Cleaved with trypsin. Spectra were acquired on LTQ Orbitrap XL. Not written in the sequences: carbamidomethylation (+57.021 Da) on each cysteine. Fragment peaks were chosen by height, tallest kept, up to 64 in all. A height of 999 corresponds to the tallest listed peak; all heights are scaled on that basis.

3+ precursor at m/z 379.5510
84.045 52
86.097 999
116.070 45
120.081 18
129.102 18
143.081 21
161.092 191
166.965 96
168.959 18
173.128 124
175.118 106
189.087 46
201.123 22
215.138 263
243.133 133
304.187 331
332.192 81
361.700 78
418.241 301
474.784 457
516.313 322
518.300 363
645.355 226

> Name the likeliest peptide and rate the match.
TSLLDYIRR
Confidence in the match: 0.99
Runners-up: nothing close

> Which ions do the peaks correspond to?
175.118 = y1 | 304.187 = y4²⁺ | 361.700 = y5²⁺ | 418.241 = y6²⁺ | 474.784 = y7²⁺ | 518.300 = y8²⁺ | 189.087 = b2 | 161.092 = a2 | 173.128 = int(SL-CO) | 201.123 = int(SL) | 86.097 = imm L/I

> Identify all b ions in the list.
b2.

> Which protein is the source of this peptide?
Translation initiation factor IF-2 (infB, Q88DV7), residues 362 to 370.